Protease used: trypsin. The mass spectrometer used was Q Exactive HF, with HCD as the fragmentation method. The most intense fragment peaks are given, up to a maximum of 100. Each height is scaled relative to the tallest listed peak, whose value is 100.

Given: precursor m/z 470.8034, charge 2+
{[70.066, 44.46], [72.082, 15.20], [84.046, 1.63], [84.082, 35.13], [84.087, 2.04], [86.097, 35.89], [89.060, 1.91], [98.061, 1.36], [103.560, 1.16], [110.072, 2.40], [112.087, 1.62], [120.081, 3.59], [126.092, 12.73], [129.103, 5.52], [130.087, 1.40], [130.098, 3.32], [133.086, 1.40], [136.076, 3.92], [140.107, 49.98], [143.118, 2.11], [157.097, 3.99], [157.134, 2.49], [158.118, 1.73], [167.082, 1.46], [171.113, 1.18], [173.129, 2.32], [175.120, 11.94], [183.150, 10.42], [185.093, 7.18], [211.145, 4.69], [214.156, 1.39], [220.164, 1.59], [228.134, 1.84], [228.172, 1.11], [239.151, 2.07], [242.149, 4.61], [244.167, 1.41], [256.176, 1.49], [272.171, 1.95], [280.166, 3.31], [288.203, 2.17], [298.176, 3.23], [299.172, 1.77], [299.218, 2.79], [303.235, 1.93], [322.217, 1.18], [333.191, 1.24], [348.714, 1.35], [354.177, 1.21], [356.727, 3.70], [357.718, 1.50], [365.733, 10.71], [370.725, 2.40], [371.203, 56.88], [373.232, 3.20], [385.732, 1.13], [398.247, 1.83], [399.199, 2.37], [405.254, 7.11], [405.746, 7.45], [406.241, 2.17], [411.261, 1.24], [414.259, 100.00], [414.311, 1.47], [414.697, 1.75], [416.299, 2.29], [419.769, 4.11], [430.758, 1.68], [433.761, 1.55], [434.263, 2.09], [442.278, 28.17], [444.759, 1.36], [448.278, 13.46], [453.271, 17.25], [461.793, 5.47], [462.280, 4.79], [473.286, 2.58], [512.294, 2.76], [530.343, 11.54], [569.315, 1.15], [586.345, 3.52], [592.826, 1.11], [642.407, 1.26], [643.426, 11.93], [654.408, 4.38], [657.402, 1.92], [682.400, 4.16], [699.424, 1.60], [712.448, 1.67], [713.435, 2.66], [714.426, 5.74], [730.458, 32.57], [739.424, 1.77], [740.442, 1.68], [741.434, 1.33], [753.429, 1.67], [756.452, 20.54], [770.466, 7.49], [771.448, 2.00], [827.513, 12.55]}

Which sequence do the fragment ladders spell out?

The precursor m/z of 470.8034 at charge 2+ translates to a neutral mass of 939.592 Da.

The y-ion series, read from the C-terminus, with a start of 19.018 (water plus a proton):
y1 175.120: +156.102 = R
y2 288.203: +113.083 = L/I
y3 416.299: +128.096 = K
y4 530.343: +114.044 = N
y5 643.426: +113.083 = L/I
y6 730.458: +87.032 = S
y7 827.513: +97.055 = P
From the final y ion to the whole peptide (MH+): 113.09 = L/I

b-ion ladder, read starting at the N-terminus, from a single proton (1.007):
b2 211.145: +210.138 = maybe L/I + P; order not shown
b3 298.176: +87.031 = S
b4 411.261: +113.085 = L/I

matched_peptide = LPSLNKLR; calculated_mass = 939.587 Da. These steps cannot tell L from I.

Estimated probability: 90%
Ion assignments:
175.12 → y1
288.20 → y2
416.30 → y3
530.34 → y4
643.43 → y5
322.22 → y5^2+
730.46 → y6
365.73 → y6^2+
827.51 → y7
414.26 → y7^2+
211.15 → b2
298.18 → b3
411.26 → b4
712.45 → y6-18
713.44 → y6-17
356.73 → y6-18^2+
405.25 → y7-18^2+
405.75 → y7-17^2+
280.17 → b3-18
183.15 → a2
461.79 → parent-18^2+
157.10 → int PS-28
167.08 → int PS-18
185.09 → int PS
228.13 → int LN
70.07 → imm P
84.08 → imm K-17
86.10 → imm L/I
112.09 → imm R-17